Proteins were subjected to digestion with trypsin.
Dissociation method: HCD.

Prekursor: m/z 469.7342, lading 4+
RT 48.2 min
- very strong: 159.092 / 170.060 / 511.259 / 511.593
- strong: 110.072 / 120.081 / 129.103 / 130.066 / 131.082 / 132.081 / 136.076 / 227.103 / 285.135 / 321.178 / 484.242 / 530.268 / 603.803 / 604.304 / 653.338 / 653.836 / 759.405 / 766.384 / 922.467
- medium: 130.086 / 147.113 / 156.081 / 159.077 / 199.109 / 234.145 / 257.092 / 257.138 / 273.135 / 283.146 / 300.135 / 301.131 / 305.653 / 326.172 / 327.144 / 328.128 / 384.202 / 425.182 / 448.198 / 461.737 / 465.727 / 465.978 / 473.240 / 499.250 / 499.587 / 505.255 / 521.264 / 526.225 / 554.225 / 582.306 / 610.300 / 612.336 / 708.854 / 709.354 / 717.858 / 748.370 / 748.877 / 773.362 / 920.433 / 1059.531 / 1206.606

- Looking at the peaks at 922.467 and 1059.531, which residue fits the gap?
  The distance between the peaks is 137.064, which fits the residue mass of histidine (H), 137.059.

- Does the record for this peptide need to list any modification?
  Negative.

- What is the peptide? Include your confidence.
  WSAPEVFHYFKYSSK
Assignment confidence: 0.99
Could also be: nothing close

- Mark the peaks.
  H immonium	110.072
F immonium	120.081
y1-H2O	129.103
y1-NH3	130.086
internal SA-CO	131.082
Y immonium	136.076
y1	147.113
internal SA	159.077
W immonium	159.092
internal PE-CO	199.109
internal PE	227.103
y2	234.145
internal FH-CO	257.138
internal HY-CO	273.135
internal FH	285.135
internal HY	301.131
y3	321.178
internal PEV	326.172
b3-H2O	327.144
internal VFH	384.202
internal FHY	448.198
y7++	461.737
internal PEVF	473.240
y4	484.242
y12+++	511.259
y12+++ iso1	511.593
y8-H2O++	521.264
y8++	530.268
y9++	603.803
y9++ iso1	604.304
internal PEVFH	610.300
y5	612.336
y10++	653.338
y10++ iso1	653.836
y11-H2O++	708.854
y11-H2O++ iso1	709.354
y11++	717.858
y6	759.405
y12++	766.384
internal PEVFHY	773.362
y7	922.467
y8	1059.531
y9	1206.606

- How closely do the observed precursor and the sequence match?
  Referenced to the computed m/z of 469.7321, the error is +4.5 ppm.

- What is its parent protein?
  Cytoplasmic tyrosine-protein kinase BMX (BMX, P51813), residues 578 to 592.

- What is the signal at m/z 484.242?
  m/z 484.242 is y4: the last 4 residues (YSSK), charge 1+.

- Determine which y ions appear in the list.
  y1, y2, y3, y4, y5, y6, y7, y8, y9, y10, y11 and y12.